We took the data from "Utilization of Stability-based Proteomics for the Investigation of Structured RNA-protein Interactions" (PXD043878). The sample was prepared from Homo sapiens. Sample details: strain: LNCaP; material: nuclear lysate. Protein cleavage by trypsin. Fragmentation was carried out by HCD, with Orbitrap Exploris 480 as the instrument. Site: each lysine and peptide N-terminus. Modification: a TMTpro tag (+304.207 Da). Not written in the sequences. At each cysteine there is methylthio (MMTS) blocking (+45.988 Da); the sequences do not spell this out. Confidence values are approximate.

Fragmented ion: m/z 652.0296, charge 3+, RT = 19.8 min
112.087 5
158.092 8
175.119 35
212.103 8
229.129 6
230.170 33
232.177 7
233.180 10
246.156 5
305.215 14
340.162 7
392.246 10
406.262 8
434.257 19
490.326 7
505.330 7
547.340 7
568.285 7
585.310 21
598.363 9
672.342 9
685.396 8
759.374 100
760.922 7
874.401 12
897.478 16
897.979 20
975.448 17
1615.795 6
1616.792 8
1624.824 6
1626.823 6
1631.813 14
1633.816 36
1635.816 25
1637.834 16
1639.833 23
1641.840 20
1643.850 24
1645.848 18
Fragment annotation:
  175.119 y1 +R
  246.156 y2 +A
  585.310 y5 +PNQ
  672.342 y6 +S
  759.374 y7 +S
  874.401 y8 +D
  975.448 y9 +T
  760.922 y11^2 +LK
  434.257 b1 +E
  547.340 b2 +L
  490.326 b3^2 +K
  598.363 b5^2 +TD
  685.396 b7^2 +SS
  158.092 y1-NH3
  229.129 y2-NH3
  568.285 y5-NH3
  406.262 a1
  212.103 internal-PN
  340.162 internal-PNQ
  112.087 imm(R-NH3)
  305.215 whole tag
Call: ELKTDSSPNQAR
Match probability: 99%
Mods: only the fixed ones
Theoretical neutral mass: 1953.0776 Da
Precursor error: -5.5 ppm
Cleavages seen: 9 of 11
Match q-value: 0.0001
Protein: Polypyrimidine tract-binding protein 1 (PTBP1, P26599)
Protein positions: 135-146
Protein's organism: Homo sapiens
Neutral mass: 1953.067 Da
Order taken from the database: P8-Q10